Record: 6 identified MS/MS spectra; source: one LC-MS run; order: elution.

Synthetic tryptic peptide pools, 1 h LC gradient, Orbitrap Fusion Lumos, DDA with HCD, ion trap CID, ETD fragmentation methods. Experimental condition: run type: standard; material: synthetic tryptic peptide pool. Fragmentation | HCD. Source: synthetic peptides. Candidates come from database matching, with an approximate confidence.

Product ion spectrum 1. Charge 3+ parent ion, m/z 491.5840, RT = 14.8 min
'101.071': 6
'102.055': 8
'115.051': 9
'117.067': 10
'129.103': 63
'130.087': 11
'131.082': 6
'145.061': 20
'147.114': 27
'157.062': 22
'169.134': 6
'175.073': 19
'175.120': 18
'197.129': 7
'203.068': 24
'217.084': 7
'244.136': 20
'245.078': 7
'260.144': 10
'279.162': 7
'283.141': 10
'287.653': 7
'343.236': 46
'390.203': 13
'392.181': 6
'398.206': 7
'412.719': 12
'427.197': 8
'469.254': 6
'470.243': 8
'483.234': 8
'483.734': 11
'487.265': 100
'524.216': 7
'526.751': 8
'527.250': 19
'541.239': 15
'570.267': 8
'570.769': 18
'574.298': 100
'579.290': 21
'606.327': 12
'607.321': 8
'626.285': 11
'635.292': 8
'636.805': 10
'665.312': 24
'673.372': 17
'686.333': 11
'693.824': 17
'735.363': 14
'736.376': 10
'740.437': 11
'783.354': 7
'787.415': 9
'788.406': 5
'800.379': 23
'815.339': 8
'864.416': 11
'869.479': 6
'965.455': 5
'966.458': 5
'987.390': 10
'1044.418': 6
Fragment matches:
ion	m/z
y1	175.120
y4	487.265
y4++	244.136
y5	574.298
y5++	287.653
y6	673.372
y7	787.415
b2	260.144
b6	686.333
b7	800.379
y4-H2O	469.254
y4-NH3	470.243
b4-NH3	427.197
b5-NH3	541.239
b7-NH3	783.354
b7-NH3++	392.181
internal NVSP	398.206
Q immonium	101.071
y7 M+1	788.406
What it could be:
1. KMPSNQNVSPSQR (secure)
Modified residues: none
Matched intensity: 39%

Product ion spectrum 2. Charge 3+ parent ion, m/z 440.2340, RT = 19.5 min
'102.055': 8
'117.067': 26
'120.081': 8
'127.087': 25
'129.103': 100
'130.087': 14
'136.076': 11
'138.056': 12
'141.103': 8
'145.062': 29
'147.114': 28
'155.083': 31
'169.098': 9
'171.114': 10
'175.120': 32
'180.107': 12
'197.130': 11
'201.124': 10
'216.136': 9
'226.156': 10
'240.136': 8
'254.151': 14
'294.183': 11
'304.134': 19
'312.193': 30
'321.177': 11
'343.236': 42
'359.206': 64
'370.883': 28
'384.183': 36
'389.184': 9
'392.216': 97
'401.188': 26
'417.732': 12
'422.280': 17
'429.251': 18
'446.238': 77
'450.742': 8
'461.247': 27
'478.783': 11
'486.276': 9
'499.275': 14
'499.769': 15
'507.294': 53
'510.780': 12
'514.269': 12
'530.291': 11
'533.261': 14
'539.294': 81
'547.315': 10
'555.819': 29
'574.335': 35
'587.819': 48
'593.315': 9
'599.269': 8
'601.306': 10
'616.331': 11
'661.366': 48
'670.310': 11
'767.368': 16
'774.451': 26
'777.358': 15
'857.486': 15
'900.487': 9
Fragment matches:
ion	m/z
y1	175.120
y3	359.206
y3++	180.107
y4	446.238
y5	574.335
y6	661.366
y7	774.451
y8++	461.247
y9++	510.780
y10++	539.294
y11++	587.819
y11+++	392.216
y12++	616.331
b2	145.062
y8-CH4SO	857.486
y8-CH4SO++	429.251
y9-CH4SO++	478.783
y10-CH4SO++	507.294
y10-H2O++	530.291
y11-CH4SO++	555.819
a2	117.067
internal PGV	254.151
internal GVM(ox)	304.134
internal PGVM(ox)	401.188
internal PGVM(ox)L	514.269
internal PGVM(ox)LS	601.306
What it could be:
1. SGPGVM(ox)LSKSPSR (secure)
Modified residues: oxidation on M6
Matched intensity: 57%

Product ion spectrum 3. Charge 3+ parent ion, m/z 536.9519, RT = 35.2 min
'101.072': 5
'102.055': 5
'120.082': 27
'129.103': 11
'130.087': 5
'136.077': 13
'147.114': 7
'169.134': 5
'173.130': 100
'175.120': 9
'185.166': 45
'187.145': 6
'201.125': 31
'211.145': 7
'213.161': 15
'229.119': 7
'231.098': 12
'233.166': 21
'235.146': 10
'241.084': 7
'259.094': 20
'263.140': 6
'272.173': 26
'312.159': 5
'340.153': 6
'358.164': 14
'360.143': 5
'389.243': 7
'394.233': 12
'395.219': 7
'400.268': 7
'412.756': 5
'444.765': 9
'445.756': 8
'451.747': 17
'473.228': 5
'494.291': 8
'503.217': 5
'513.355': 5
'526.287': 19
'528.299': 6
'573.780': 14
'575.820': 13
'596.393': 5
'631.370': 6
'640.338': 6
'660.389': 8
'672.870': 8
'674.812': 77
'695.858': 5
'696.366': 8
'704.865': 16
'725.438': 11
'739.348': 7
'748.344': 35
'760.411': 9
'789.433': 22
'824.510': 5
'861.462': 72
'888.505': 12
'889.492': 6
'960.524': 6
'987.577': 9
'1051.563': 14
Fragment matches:
ion	m/z
y1	175.120
y2	272.173
y3	400.268
y4	513.355
y5	660.389
y6	789.433
y6++	395.219
y7	888.505
y8	1051.563
y8++	526.287
y9++	575.820
y10++	640.338
y11++	704.865
b2	201.125
y5-CH4SO	596.393
y6-CH4SO	725.438
y7-CH4SO	824.510
y8-CH4SO	987.577
y8-CH4SO++	494.291
y11-CH4SO++	672.870
y11-H2O++	695.858
b3-H2O	312.159
a2	173.130
internal VEE-H2O	340.153
internal VEE	358.164
E immonium	102.055
Y immonium	136.077
What it could be:
1. TVEEVYVEM(ox)LKPR (secure)
Modified residues: oxidation on M9
Matched intensity: 42%

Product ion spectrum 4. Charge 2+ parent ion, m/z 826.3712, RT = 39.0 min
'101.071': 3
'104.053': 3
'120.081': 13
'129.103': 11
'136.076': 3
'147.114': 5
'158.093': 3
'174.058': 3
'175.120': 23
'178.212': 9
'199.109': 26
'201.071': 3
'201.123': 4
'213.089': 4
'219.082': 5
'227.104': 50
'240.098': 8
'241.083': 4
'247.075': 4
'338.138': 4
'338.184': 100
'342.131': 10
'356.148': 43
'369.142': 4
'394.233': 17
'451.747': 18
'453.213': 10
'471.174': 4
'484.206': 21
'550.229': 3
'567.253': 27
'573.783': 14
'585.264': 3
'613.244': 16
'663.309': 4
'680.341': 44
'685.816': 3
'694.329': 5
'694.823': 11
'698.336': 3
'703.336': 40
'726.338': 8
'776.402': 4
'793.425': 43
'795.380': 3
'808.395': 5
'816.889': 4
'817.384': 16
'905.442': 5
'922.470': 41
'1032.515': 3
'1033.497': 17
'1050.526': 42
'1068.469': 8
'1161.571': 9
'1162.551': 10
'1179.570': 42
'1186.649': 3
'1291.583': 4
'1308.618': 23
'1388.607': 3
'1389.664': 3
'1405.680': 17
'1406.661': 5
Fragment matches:
ion	m/z
y1	175.120
y2	338.184
y3	453.213
y4	567.253
y5	680.341
y6	793.425
y7	922.470
y8	1050.526
y9	1179.570
y10	1308.618
y11	1405.680
y11++	703.336
b2	247.075
y1-NH3	158.093
y4-NH3	550.229
y5-NH3	663.309
y6-NH3	776.402
y7-NH3	905.442
y8-H2O	1032.515
y8-NH3	1033.497
y9-H2O	1161.571
y9-NH3	1162.551
y10-NH3	1291.583
y11-H2O++	694.329
y11-NH3++	694.823
b9-NH3	1068.469
a2	219.082
internal PE-CO	199.109
internal DP	213.089
internal PE	227.104
internal PEE-H2O	338.138
internal DPE	342.131
internal PEE	356.148
internal DPEE	471.174
internal PEEQ	484.206
internal PEEQE	613.244
internal PEEQEL	726.338
Q immonium	101.071
M immonium	104.053
Y immonium	136.076
y11 M+1	1406.661
What it could be:
1. MDPEEQELLNDYR (secure)
Modified residues: none
Matched intensity: 82%

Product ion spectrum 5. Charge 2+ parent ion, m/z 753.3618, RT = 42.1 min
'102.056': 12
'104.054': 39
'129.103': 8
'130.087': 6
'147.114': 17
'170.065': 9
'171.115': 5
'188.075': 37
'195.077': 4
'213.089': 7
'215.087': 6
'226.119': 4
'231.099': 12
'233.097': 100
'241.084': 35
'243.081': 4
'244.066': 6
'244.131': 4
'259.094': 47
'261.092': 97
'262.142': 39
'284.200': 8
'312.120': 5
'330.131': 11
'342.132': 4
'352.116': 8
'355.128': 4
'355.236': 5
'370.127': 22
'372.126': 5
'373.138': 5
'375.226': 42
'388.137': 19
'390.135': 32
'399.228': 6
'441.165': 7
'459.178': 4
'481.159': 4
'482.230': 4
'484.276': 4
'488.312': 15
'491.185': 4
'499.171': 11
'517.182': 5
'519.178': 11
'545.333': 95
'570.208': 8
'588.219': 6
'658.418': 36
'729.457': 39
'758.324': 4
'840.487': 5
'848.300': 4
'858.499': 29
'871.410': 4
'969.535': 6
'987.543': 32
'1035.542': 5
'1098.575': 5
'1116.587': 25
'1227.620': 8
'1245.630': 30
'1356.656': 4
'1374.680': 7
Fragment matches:
ion	m/z
y1	147.114
y2	262.142
y3	375.226
y4	488.312
y5	545.333
y6	658.418
y7	729.457
y8	858.499
y9	987.543
y10	1116.587
y11	1245.630
y12	1374.680
b2	261.092
b3	390.135
b4	519.178
b7	848.300
y1-H2O	129.103
y1-NH3	130.087
y2-H2O	244.131
y8-H2O	840.487
y9-H2O	969.535
y10-H2O	1098.575
y11-H2O	1227.620
y12-H2O	1356.656
b2-H2O	243.081
b3-H2O	372.126
a2	233.097
a4	491.185
internal IG	171.115
internal EE-CO	231.099
internal EE-H2O	241.084
internal EE	259.094
internal IGL	284.200
internal EEA-H2O	312.120
internal EEA	330.131
internal AIGL	355.236
internal EEE-H2O	370.127
internal EEE	388.137
internal GLLD	399.228
internal EEEA	459.178
internal EEEE	517.182
E immonium	102.056
M immonium	104.054
What it could be:
1. MEEEEEAIGLLDK (secure)
Modified residues: none
Matched intensity: 86%

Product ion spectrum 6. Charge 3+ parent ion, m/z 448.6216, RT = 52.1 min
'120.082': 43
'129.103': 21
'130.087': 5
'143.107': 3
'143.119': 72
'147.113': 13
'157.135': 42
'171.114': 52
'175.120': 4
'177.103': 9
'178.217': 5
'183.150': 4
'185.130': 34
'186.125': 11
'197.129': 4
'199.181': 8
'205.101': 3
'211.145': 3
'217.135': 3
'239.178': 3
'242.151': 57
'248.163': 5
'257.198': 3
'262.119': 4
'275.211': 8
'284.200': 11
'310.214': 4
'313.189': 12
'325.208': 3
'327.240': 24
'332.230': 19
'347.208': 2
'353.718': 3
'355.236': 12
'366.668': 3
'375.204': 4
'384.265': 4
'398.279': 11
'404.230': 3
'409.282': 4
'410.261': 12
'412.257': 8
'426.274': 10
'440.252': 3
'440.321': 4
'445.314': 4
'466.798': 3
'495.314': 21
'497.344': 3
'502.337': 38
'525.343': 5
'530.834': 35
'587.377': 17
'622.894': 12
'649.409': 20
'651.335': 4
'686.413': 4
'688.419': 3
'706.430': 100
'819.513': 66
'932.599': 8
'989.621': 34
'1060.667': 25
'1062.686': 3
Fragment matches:
ion	m/z
y1	175.120
y9	932.599
y9++	466.798
y10	1060.667
y10++	530.834
y11++	587.377
b2	171.114
b3	284.200
a2	143.119
What it could be:
1. GLLKLLSGASTKR (probable)
Modified residues: none
Matched intensity: 23%